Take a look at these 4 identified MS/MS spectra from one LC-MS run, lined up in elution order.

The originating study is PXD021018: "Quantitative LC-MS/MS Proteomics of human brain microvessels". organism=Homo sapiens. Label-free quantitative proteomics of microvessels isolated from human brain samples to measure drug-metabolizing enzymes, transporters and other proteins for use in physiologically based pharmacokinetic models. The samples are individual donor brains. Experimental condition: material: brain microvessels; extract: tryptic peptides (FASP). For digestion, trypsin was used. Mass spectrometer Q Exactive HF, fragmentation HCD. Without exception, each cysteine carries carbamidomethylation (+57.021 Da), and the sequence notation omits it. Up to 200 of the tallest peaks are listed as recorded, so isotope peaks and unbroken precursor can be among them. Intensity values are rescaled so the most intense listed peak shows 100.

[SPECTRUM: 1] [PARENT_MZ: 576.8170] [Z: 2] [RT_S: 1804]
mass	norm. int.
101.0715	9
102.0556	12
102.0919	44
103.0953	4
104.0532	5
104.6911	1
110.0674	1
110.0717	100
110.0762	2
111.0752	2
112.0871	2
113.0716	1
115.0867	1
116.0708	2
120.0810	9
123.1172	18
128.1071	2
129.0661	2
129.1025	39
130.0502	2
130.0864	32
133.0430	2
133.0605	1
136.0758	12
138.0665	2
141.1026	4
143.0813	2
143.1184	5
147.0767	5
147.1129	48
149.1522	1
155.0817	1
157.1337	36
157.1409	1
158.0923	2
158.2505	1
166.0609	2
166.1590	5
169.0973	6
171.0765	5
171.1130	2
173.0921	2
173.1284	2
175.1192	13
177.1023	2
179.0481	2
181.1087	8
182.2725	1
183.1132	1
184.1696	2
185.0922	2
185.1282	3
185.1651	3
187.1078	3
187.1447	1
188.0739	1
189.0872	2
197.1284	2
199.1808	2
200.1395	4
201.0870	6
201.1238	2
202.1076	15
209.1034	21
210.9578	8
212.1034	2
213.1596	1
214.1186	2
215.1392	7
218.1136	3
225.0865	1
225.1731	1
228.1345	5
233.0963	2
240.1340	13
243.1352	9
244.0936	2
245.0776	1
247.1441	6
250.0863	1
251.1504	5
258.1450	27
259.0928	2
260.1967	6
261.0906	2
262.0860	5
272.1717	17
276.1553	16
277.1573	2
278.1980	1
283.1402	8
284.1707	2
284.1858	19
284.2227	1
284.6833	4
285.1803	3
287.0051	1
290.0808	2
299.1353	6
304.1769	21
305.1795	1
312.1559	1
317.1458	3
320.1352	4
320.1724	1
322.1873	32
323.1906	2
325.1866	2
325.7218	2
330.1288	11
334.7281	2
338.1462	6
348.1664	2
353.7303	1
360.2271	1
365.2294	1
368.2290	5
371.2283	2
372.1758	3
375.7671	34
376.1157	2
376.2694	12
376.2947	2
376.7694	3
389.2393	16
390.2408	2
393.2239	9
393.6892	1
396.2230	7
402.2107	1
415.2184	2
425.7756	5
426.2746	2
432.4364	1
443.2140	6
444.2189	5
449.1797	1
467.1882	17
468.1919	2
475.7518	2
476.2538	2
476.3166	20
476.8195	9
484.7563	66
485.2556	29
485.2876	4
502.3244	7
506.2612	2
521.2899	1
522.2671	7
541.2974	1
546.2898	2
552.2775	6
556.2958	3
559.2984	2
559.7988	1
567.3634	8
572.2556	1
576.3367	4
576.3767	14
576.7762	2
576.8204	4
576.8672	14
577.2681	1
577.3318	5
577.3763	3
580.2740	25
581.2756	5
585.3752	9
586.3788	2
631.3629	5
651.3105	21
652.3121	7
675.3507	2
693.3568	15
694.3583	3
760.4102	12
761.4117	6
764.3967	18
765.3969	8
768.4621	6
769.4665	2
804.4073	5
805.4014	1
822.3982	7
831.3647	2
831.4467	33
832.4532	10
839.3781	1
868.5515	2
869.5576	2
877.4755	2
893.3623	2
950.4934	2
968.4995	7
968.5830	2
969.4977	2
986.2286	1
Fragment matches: 147.1129 y1; 276.1553 y2; 389.2393 y3; 502.3244 y4; 631.3629 y5; 760.4102 y6; 831.4467 y7; 968.4995 y8; 484.7563 y8++; 541.2974 y9++; 185.1282 b2; 322.1873 b3; 393.2239 b4; 522.2671 b5; 651.3105 b6; 764.3967 b7; 877.4755 b8; 129.1025 y1-H2O; 130.0864 y1-NH3; 258.1450 y2-H2O; 371.2283 y3-H2O; 950.4934 y8-H2O; 475.7518 y8-H2O++; 304.1769 b3-H2O; 157.1337 a2; 365.2294 a4; 576.8204 parent++; 173.0921 int AE-CO; 181.1087 int HA-CO; 201.0870 int AE; 209.1034 int HA; 215.1392 int EI-CO; 243.1352 int EI; 251.1504 int IH; 259.0928 int EE; 320.1352 int HAE-H2O; 330.1288 int AEE; 338.1462 int HAE; 372.1758 int EEI; 443.2140 int AEEI; 467.1882 int HAEE; 102.0556 E immonium; 110.0717 H immonium; 111.0752 H immonium iso1; 277.1573 y2 iso1; 305.1795 b3-H2O iso1; 323.1906 b3 iso1; 390.2408 y3 iso1; 468.1919 int HAEE iso1; 476.2538 y8-H2O++ iso1; 485.2556 y8++ iso1; 652.3121 b6 iso1; 761.4117 y6 iso1; 765.3969 b7 iso1; 832.4532 y7 iso1; 969.4977 y8 iso1
Shortlist:
  AIHAEEILEK: 0.99
Precursor mass error: +0.7 ppm; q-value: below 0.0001; Species: Homo sapiens; Stretches of unproven order: none

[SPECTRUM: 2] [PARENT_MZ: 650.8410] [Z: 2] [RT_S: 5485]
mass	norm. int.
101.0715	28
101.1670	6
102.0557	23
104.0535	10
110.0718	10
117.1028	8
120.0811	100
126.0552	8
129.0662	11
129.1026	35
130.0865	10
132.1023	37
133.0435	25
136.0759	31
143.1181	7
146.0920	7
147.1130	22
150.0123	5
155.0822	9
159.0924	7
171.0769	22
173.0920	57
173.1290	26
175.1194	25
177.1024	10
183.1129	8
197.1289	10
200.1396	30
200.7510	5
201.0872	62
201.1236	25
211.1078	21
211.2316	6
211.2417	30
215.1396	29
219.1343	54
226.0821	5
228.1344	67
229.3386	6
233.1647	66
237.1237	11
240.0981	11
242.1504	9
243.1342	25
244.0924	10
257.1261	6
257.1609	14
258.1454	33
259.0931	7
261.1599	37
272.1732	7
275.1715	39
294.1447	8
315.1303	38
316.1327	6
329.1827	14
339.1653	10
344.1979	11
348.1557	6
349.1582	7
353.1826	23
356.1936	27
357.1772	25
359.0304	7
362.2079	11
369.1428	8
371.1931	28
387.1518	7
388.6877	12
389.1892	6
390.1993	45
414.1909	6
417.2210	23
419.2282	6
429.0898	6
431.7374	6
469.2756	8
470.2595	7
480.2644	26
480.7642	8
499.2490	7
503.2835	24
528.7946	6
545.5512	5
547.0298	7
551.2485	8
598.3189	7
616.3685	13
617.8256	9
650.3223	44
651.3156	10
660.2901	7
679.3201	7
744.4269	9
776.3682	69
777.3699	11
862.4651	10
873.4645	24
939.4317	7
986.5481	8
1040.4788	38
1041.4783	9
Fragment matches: 147.1130 y1; 275.1715 y2; 390.1993 y3; 503.2835 y4; 616.3685 y5; 744.4269 y6; 873.4645 y7; 986.5481 y8; 201.0872 b2; 315.1303 b3; 129.1026 y1-H2O; 130.0865 y1-NH3; 257.1609 y2-H2O; 258.1454 y2-NH3; 173.0920 a2; 339.1653 int ENL-H2O; 353.1826 int LEQ-H2O; 357.1772 int ENL; 371.1931 int LEQ; 470.2595 int QLID; 101.0715 Q immonium; 102.0557 E immonium; 316.1327 b3 iso1
Shortlist:
  AENLEQLIDQK: 0.99
Precursor mass error: +0.3 ppm; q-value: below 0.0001; Species: Homo sapiens; Stretches of unproven order: A1-E2

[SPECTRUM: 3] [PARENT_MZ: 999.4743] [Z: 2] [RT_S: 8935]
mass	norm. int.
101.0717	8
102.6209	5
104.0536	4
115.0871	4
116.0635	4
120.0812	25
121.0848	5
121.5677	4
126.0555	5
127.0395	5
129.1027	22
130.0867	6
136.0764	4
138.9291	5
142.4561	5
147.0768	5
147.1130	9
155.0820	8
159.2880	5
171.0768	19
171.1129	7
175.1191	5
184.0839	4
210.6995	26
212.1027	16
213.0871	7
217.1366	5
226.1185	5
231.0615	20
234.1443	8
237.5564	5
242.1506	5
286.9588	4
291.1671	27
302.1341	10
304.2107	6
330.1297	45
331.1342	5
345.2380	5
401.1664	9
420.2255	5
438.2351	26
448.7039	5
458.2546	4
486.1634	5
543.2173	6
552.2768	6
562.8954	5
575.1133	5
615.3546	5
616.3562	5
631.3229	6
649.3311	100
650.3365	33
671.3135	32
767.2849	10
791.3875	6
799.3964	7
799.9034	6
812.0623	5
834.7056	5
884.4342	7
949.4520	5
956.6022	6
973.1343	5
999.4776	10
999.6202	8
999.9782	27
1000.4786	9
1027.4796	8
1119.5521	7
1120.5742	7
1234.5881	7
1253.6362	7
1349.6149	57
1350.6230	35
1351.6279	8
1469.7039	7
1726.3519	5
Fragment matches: 147.1130 y1; 234.1443 y2; 291.1671 y3; 438.2351 y4; 552.2768 y5; 649.3311 y6; 1027.4796 y9; 1253.6362 y11; 799.3964 y14++; 231.0615 b2; 330.1297 b3; 401.1664 b4; 1349.6149 b12; 129.1027 y1-H2O; 130.0867 y1-NH3; 420.2255 y4-H2O; 631.3229 y6-H2O; 302.1341 a3; 999.4776 parent++; 171.1129 int VA; 212.1027 int PN; 242.1506 int LQ; 101.0717 Q immonium; 120.0812 F immonium; 121.0848 F immonium iso1; 331.1342 b3 iso1; 650.3365 y6 iso1; 799.9034 y14++ iso1; 1350.6230 b12 iso1; 1351.6279 b12 iso2
Shortlist:
  DDVAQTDLLQIDPNFGSK plus a sodium ion in place of a proton (+21.982 Da), site not determined: 0.90
Species: Homo sapiens

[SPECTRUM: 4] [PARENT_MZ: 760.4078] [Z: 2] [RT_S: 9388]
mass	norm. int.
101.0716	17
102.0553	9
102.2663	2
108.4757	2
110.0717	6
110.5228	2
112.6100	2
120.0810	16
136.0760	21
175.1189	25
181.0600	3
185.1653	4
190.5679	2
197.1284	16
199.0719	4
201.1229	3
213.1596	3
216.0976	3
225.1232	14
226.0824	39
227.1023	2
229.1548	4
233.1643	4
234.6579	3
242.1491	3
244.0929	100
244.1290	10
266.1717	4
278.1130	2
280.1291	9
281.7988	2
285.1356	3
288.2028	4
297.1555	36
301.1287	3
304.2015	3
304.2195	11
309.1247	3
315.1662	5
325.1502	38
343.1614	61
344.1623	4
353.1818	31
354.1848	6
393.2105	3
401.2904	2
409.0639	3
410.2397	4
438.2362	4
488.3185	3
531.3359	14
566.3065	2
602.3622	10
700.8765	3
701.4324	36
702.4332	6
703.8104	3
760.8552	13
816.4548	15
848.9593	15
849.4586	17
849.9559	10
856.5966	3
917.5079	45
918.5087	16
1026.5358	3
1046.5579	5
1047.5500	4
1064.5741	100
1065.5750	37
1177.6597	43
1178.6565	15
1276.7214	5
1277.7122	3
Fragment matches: 175.1189 y1; 288.2028 y2; 401.2904 y3; 488.3185 y4; 602.3622 y5; 701.4324 y6; 816.4548 y7; 917.5079 y8; 1064.5741 y9; 1177.6597 y10; 1276.7214 y11; 244.0929 b2; 343.1614 b3; 1046.5579 y9-H2O; 226.0824 b2-H2O; 325.1502 b3-H2O; 438.2362 b4-H2O; 102.0553 a1; 216.0976 a2; 315.1662 a3; 185.1653 int VI-CO; 201.1229 int SI; 213.1596 int VI; 120.0810 F immonium; 344.1623 b3 iso1; 702.4332 y6 iso1; 918.5087 y8 iso1; 1065.5750 y9 iso1; 1178.6565 y10 iso1
Shortlist:
  ENVIFTDVNSILR: 0.99
Precursor mass error: -2.1 ppm; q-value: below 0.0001; Species: Homo sapiens; Stretches of unproven order: E1-N2